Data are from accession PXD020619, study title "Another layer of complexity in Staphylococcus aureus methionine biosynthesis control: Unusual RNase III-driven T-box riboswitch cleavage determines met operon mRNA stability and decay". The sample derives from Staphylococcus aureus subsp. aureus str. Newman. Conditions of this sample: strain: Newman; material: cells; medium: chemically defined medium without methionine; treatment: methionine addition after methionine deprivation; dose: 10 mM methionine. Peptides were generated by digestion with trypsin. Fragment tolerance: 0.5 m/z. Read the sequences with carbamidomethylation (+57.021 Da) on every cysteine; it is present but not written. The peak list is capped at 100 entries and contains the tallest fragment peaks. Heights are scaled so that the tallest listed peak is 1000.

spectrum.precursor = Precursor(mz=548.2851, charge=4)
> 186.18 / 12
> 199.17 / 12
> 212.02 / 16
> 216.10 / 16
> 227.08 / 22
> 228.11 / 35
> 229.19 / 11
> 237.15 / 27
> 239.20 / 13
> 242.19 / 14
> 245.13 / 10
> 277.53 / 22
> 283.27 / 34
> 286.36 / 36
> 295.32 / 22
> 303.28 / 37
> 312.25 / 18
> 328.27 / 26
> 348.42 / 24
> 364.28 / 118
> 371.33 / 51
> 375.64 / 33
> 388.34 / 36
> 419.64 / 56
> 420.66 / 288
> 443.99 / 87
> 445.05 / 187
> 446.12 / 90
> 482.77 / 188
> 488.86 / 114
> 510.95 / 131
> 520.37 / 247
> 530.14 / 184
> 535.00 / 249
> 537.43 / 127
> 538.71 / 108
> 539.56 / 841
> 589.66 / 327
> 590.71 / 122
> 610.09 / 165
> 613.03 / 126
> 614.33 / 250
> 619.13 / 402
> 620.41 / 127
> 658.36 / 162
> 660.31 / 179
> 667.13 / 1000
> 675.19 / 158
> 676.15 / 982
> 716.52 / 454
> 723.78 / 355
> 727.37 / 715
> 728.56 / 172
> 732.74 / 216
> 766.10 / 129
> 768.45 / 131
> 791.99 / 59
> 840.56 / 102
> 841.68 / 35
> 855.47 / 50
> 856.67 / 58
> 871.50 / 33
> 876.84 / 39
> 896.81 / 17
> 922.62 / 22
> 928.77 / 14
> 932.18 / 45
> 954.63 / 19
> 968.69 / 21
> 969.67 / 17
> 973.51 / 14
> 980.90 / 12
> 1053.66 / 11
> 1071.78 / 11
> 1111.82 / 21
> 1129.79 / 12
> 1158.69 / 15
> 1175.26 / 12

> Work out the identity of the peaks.
303.28 (y3 +GVK); 295.32 (y6++ +TNA); 660.31 (y7 +A); 619.13 (y12++); 676.15 (y13++ +N); 732.74 (y14++ +L); 488.86 (y14+++); 614.33 (b5); 727.37 (b6 +L); 364.28 (b6++); 840.56 (b7 +L); 420.66 (b7++); 716.52 (b12++); 766.10 (b13++ +V); 535.00 (b14+++ +A); 871.50 (y9-NH3); 610.09 (y12-H2O++); 667.13 (y13-H2O++); 328.27 (a3); 445.05 (y9++ or y13-H2O+++); 728.56 (b6 M+1); 841.68 (b7 M+1)

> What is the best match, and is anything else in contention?
HFAEELLNGYKEVATNAGVK [confident]

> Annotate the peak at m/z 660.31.
m/z 660.31 represents y7, namely the last 7 residues (ATNAGVK), charge 1+.

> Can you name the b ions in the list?
b5, b6, b7, b12, b13 and b14.